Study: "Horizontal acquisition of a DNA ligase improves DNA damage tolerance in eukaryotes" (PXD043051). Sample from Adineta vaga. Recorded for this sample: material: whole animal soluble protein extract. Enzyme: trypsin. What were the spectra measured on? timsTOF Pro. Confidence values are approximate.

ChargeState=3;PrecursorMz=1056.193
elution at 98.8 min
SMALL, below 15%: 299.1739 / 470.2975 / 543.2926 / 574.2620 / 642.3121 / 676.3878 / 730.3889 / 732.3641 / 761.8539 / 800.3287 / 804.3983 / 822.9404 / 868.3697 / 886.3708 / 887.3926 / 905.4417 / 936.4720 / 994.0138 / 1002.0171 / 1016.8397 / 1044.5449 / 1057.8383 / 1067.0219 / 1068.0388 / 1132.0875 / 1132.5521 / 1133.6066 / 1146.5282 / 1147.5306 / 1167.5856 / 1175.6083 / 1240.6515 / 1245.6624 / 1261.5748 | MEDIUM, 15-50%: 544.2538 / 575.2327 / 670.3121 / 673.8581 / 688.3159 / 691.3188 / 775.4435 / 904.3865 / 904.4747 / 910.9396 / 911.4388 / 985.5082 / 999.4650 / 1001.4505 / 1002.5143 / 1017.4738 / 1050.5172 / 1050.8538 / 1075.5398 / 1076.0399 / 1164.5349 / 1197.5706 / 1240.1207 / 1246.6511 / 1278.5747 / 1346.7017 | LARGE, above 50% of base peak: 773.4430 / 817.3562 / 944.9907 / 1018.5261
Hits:
1) TTEQDLENLFNPFGQITSINMPIDSLTK - strong, 90%
Chemical formula: C139H220N34O48S
Matched intensity: 36%
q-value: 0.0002
Residues whose order the peaks leave open: T1-D5, N8-I19, I23-K28
Assigned peaks:
299.1739,int. GQI
543.2926,int. PFGQI
575.2327,b5
670.3121,b6-H2O
676.3878,y6
688.3159,b6
773.4430,y7
800.3287,b7-NH3
817.3562,b7
904.4747,y8
1018.5261,y9
1050.5172,precursor-NH3+++
1050.8538,precursor-NH3+++ isotope
1175.6083,y21++
1240.1207,y22++